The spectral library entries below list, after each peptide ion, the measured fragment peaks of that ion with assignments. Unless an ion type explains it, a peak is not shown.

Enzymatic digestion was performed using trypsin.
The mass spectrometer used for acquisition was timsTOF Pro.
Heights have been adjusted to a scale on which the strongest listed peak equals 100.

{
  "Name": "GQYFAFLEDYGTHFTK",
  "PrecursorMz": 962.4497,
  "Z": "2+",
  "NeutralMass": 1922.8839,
  "ions": [[468.225, 6, "a4"], [496.214, 8, "b4"], [532.290, 8, "y4"], [539.258, 9, "a5"], [567.253, 12, "b5"], [633.338, 17, "y5"], [686.326, 4, "a6"], [690.358, 5, "y6"], [714.315, 9, "b6"], [788.367, 10, "y13++"], [810.384, 10, "b7-NH3"], [853.420, 7, "y7"], [869.904, 5, "y14++"], [956.444, 11, "b8"], [968.437, 5, "y8"], [1097.486, 6, "y9"], [1098.488, 7, "y9 isotope"], [1357.637, 7, "y11"], [1575.752, 8, "y13"], [1923.878, 100, "precursor"]]
}
Certainty: confident, 99%